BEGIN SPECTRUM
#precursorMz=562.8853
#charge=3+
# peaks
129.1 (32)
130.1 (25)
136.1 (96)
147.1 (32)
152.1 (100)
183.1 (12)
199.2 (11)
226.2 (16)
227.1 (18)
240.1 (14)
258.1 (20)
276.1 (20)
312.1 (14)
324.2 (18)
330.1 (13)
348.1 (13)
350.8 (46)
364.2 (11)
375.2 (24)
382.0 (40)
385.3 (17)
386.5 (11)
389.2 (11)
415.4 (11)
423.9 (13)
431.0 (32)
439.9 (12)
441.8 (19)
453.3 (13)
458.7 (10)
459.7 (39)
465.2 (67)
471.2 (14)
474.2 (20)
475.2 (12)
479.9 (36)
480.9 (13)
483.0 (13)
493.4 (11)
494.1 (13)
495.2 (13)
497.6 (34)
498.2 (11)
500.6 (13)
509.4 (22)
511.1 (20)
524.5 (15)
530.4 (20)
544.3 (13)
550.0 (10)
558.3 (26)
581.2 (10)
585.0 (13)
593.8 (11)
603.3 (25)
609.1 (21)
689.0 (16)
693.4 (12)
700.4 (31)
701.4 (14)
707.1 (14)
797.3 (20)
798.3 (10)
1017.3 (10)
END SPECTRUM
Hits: {"RS(ph)S(ph)SELS(ph)PEVVEK": "70%", "RS(ph)SS(ph)ELS(ph)PEVVEK": "20%", "RSS(ph)S(ph)ELS(ph)PEVVEK": "10%"}
Too few site-determining ions to place the modification firmly.
Protein match: Serine/arginine repetitive matrix protein 2 (Srrm2, Q8BTI8)
Organism: Mus musculus
Identified fragments under the best match: 129.1 is a(1) or y(1)-18, 147.1 is y(1), 226.2 is b(2)-98, 258.1 is y(2)-18, 276.1 is y(2), 324.2 is b(2), 350.8 is y(6)^2, 375.2 is y(3), 385.3 is y(7)-98^2, 441.8 is y(8)-98^2, 474.2 is y(4), 494.1 is b(7)^2 or b(8)-98^2, 530.4 is prec-98^3, 558.3 is b(9)-98^2, 603.3 is y(5), 609.1 is b(5)-98, 700.4 is y(6), 701.4 is y(6) iso1, 707.1 is b(5)

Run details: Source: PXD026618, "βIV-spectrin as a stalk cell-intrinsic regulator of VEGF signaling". Source organism: Mus musculus. Sample details: material: endothelial cells; extract: phosphopeptide enrichment, TiO2. Mass spectrometer used: Orbitrap Fusion Lumos. The fragment scans are low resolution (about ±0.5 m/z).